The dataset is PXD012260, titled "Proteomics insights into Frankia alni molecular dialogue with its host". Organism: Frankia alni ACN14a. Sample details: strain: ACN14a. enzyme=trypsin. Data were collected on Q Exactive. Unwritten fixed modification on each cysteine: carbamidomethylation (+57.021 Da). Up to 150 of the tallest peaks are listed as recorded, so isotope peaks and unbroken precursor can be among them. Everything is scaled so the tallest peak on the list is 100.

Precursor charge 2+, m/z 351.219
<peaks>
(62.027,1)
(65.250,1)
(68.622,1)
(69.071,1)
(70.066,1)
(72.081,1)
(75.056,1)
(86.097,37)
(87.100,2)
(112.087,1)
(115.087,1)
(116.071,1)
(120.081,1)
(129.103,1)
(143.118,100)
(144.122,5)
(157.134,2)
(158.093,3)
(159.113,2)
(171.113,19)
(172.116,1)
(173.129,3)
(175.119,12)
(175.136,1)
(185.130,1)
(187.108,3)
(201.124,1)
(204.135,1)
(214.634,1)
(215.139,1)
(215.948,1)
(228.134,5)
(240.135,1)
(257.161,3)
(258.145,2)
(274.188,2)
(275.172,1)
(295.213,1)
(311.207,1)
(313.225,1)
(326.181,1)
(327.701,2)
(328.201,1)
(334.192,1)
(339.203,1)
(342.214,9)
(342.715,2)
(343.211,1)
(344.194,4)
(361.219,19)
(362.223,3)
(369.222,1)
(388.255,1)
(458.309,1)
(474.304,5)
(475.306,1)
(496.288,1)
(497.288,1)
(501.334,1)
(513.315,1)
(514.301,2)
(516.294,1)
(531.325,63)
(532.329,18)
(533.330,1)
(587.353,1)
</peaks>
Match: GLGISVR [confident, 99%]
PTMs: none
Backbone bonds with an ion: 5 of 6
Species: Frankia alni
Precursor neutral mass: 700.423 Da
Peaks accounted for:
y1	175.119
y2	274.188
y3	361.219
y4	474.304
y5	531.325
b2	171.113
b3	228.134
y1-NH3	158.093
y2-NH3	257.161
y3-H2O	343.211
y3-NH3	344.194
y5-H2O	513.315
y5-NH3	514.301
a2	143.118
prec-H2O++	342.214
SV-CO internal	159.113
IS-CO internal	173.129
SV internal	187.108
IS internal	201.124
GIS-H2O internal	240.135
GIS internal	258.145
Imm-V	72.081
Imm-L/I	86.097
Imm-R-NH3	112.087
Imm-L/I isotope	87.100
a2 isotope	144.122
b2 isotope	172.116
prec-H2O++ isotope	342.715
y3 isotope	362.223
y4 isotope	475.306
y5 isotope	532.329
y5 2nd isotope	533.330